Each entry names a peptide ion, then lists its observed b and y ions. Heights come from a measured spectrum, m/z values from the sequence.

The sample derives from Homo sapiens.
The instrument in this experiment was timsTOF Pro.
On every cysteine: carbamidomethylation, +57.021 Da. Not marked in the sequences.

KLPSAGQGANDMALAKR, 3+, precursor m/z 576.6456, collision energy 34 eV
> 487.335 ... 63% = y4
> 497.308 ... 8% = b5
> 558.372 ... 50% = y5
> 616.314 ... 100% = y12^2
> 621.301 ... 63% = b13^2
> 651.833 ... 69% = y13^2
> 682.388 ... 50% = b7
> 689.413 ... 51% = y6
> 739.410 ... 61% = b8
> 743.875 ... 81% = y15^2
> 777.409 ... 50% = b16^2
> 804.440 ... 38% = y7
> 810.447 ... 63% = b9
> 924.490 ... 48% = b10
> 989.520 ... 75% = y9
> 1039.517 ... 28% = b11
> 1046.541 ... 20% = y10
> 1389.690 ... 40% = y14

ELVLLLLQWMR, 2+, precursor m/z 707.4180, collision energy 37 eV
> 243.134 ... 43% = b2
> 306.159 ... 24% = y2
> 342.202 ... 27% = b3
> 455.286 ... 31% = b4
> 492.239 ... 38% = y3
> 568.370 ... 27% = b5
> 620.297 ... 41% = y4
> 681.455 ... 17% = b6
> 733.381 ... 46% = y5
> 846.465 ... 100% = y6
> 959.549 ... 23% = y7
> 1072.634 ... 18% = y8
> 1171.702 ... 13% = y9

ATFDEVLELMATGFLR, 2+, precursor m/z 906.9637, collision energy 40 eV
> 564.230 ... 100% = b5
> 593.341 ... 25% = y5
> 663.298 ... 36% = b6
> 795.418 ... 69% = y7
> 908.502 ... 35% = y8
> 1037.545 ... 39% = y9
> 1150.629 ... 70% = y10

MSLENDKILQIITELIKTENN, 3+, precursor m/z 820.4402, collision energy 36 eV
> 247.104 ... 56% = y2
> 376.146 ... 17% = y3
> 477.194 ... 76% = y4
> 522.773 ... 73% = b9^2
> 586.803 ... 52% = b10^2
> 587.819 ... 76% = y10^2
> 605.289 ... 54% = y5
> 643.345 ... 11% = b11^2
> 718.373 ... 100% = y6
> 750.411 ... 77% = b13^2
> 814.932 ... 65% = b14^2
> 831.457 ... 54% = y7
> 928.016 ... 90% = b16^2
> 931.455 ... 38% = b8
> 960.500 ... 69% = y8
> 1044.539 ... 52% = b9
> 1061.547 ... 22% = y9
> 1064.578 ... 47% = y18^2
> 1164.636 ... 42% = y20^2
> 1172.598 ... 8% = b10
> 1174.631 ... 17% = y10
> 1285.682 ... 57% = b11

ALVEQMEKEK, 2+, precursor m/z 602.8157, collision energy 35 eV
> 276.155 ... 43% = y2
> 284.197 ... 10% = b3
> 404.250 ... 79% = y3
> 533.293 ... 73% = y4
> 541.298 ... 90% = b5
> 664.333 ... 70% = y5
> 792.392 ... 80% = y6
> 921.435 ... 100% = y7
> 1020.503 ... 78% = y8

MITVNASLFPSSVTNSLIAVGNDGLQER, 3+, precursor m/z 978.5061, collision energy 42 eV
> 346.180 ... 75% = b3
> 432.220 ... 69% = y3
> 445.248 ... 43% = b4
> 559.291 ... 34% = b5
> 630.328 ... 66% = b6
> 717.353 ... 38% = y6
> 830.444 ... 35% = b8
> 831.396 ... 37% = y7
> 888.417 ... 37% = y8
> 977.512 ... 40% = b9
> 979.003 ... 36% = y19^2
> 987.485 ... 54% = y9
> 1058.522 ... 73% = y10
> 1171.607 ... 100% = y11
> 1294.669 ... 16% = y25^2